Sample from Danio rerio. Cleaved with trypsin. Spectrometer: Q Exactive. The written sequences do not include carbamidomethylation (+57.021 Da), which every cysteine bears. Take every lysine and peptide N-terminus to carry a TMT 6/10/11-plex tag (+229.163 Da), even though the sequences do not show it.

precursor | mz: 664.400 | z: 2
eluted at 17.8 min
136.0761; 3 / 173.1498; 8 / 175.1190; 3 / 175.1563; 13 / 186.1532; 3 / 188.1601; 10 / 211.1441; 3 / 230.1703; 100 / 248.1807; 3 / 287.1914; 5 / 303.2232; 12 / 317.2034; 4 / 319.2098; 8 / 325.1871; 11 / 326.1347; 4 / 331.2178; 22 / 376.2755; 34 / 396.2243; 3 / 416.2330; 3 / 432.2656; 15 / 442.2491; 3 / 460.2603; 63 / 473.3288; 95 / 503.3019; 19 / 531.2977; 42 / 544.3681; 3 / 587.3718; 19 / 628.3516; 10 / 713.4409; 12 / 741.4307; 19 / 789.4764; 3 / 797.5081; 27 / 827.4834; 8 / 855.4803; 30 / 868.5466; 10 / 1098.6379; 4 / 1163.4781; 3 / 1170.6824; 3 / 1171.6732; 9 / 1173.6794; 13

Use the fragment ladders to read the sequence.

Charge 2+ and m/z 664.400 put the neutral mass of the precursor at 1326.785 Da.

y ladder, read from the C-terminal end, beginning with water plus a proton (19.018):
y1 376.2755: +357.2577 = K(+229.16)
y2 473.3288: +97.0533 = P
y3 587.3718: +114.0430 = N
y5 797.5081: +210.1363 = possibly L/I + P
y6 868.5466: +71.0385 = A
Remainder from the last y ion to MH+: 459.25 = possibly E + T, after taking off the terminal +229.16

b ions, from the N-terminus, starting at a proton (1.007):
b1 331.2178: +330.2105 = T with the terminal +229.16
b2 460.2603: +129.0425 = E
b3 531.2977: +71.0374 = A
b4 628.3516: +97.0539 = P
b5 741.4307: +113.0791 = L/I
b6 855.4803: +114.0496 = N
Taking water and the last b ion from MH+ leaves 454.30 = possibly K(+229.16) + P

Match: TEAPLNPK, calculated mass 1326.791 Da. The steps do not tell L from I, so the letters chosen there are not shown by the ladders.

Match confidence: 0.99
Assigned peaks: 230.1703 (cleaved tag), 473.3288 (y2), 460.2603 (b2), 531.2977 (b3), 376.2755 (y1), 855.4803 (b6), 797.5081 (y5), 331.2178 (b1), 503.3019 (a3), 587.3718 (y3), 741.4307 (b5), 432.2656 (a2), 303.2232 (a1), 713.4409 (a5), 325.1871 (internal PLN), 628.3516 (b4), 868.5466 (y6), 827.4834 (a6), 396.2243 (internal APLN), 442.2491 (b2-H2O), 211.1441 (internal PL)